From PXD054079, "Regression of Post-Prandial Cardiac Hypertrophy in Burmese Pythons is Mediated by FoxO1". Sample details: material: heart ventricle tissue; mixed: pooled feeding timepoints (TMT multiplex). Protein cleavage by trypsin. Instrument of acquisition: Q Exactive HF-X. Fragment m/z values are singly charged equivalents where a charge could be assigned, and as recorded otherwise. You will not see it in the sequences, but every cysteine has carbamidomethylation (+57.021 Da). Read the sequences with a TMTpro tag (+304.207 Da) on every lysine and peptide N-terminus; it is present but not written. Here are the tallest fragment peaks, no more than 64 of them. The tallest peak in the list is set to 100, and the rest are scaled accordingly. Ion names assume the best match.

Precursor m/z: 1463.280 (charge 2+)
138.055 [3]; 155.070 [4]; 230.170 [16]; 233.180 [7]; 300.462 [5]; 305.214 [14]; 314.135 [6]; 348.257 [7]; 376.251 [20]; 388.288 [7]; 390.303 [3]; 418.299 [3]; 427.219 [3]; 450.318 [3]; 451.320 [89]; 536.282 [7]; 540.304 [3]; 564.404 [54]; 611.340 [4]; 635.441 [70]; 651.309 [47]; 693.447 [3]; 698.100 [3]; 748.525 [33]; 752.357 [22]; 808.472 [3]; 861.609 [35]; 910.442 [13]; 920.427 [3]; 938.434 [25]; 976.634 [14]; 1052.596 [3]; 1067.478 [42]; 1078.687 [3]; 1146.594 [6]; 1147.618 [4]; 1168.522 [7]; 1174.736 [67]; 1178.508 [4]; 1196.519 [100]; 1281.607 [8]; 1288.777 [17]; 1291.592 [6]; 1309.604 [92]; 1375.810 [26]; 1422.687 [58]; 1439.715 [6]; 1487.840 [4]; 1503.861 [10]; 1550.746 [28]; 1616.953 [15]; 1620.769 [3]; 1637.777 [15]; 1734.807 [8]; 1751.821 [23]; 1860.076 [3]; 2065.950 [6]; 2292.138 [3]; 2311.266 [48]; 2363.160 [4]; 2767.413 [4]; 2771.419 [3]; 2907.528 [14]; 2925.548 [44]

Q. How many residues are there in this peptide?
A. 20 amino acid residues.

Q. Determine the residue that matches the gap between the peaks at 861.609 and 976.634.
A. They sit 115.025 apart, and that matches aspartate (D) (residue mass 115.027).

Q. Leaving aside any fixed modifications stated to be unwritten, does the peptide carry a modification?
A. No, nothing to report.

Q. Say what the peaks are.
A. cleaved tag at 305.214; internal PTD at 314.135; a1 at 348.257; b1 at 376.251; internal PTDL at 427.219; y1 at 451.320; b2 at 536.282; internal PTDLL at 540.304; y2 at 564.404; internal PTDLLA at 611.340; y3 at 635.441; b3 at 651.309; y4 at 748.525; b4 at 752.357; y5 at 861.609; a5 at 910.442; b5-H2O at 920.427; b5 at 938.434; y6 at 976.634; b6 at 1067.478; a7 at 1168.522; y8 at 1174.736; b7-H2O at 1178.508; b7 at 1196.519; a8 at 1281.607; y9 at 1288.777; b8-H2O at 1291.592; b8 at 1309.604; y10 at 1375.810; b9 at 1422.687; y11 at 1503.861; b10 at 1550.746; y12 at 1616.953; b11 at 1637.777; b12-NH3 at 1734.807; b12 at 1751.821; parent at 2925.548

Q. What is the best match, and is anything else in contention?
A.
- ACDTWEEILQSNPTDLLALK, 99%

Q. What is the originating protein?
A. Tetratricopeptide repeat protein 38 (TTC38, A0A9F5MZ40), residues 123 to 142.